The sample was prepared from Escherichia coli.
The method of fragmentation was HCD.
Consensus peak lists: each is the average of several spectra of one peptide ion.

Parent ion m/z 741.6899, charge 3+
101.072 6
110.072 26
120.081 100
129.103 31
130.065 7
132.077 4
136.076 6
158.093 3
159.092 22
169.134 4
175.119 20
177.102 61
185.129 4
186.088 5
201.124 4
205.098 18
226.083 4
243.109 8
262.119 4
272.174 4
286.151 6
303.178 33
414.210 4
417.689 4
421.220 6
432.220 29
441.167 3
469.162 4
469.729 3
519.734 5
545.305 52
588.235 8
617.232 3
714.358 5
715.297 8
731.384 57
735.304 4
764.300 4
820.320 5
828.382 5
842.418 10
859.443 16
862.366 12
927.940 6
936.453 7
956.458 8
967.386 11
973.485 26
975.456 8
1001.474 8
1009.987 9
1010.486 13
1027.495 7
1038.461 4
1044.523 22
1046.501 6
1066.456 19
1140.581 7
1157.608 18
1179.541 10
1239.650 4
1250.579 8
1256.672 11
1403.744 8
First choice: GFFGC[Carbamidomethyl]NHFVLANQWLEQR - almost certain, 99%
Mods: carbamidomethylation on C5; Calculated monoisotopic mass: 2222.0480 Da; Share of listed intensity explained: 83%; Protein match: Uracil-DNA glycosylase (ung, P12295); Location: 196-213; Organism: Escherichia coli; Order not shown by the fragments: G1-F2, G4-H7
Matched peaks: 120.081 [Imm-F], 177.102 [a2], 731.384 [y5], 545.305 [y4], 303.178 [y2], 432.220 [y3], 110.072 [Imm-H], 973.485 [y7], 1044.523 [y8], 159.092 [Imm-W], 175.119 [y1], 1066.456 [b9], 205.098 [b2], 1157.608 [y9], 859.443 [y6], 1010.486 [y16++ isotope], 1256.672 [y10], 967.386 [b8], 1179.541 [b10], 842.418 [y6-NH3], 1009.987 [y16++], 243.109 [internal NQ], 1001.474 [y16-NH3++], 956.458 [y7-NH3], 1250.579 [b11], 1403.744 [y11], 1027.495 [y8-NH3], 936.453 [y15++], 1140.581 [y9-NH3], 101.072 [Imm-Q], 421.220 [y6-H2O++], 286.151 [y2-NH3], 927.940 [y15-NH3++], 820.320 [b7], 186.088 [internal AN], 714.358 [y5-NH3], 185.129 [internal LA], 469.162 [internal GC[Carbamidomethyl]NH], 1038.461 [a9], 1239.650 [y10-NH3], 414.210 [y3-H2O], 158.093 [y1-NH3]